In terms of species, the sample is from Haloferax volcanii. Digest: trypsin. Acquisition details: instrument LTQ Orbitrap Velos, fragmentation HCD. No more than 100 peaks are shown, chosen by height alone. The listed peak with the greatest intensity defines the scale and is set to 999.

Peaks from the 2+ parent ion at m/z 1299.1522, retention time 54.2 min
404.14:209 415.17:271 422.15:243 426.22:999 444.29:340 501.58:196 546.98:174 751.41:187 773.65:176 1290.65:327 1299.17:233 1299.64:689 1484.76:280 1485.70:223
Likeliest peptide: EYEALETLFPEVSVPRPVDHNR
Confidence: 60%
Could also be: anything else (40%)
Ion assignments: b3-H2O = 404.14, b3 = 422.15, y3 = 426.22, y13^2 = 751.41, precursor-NH3^2 = 1290.65, y13-NH3 = 1484.76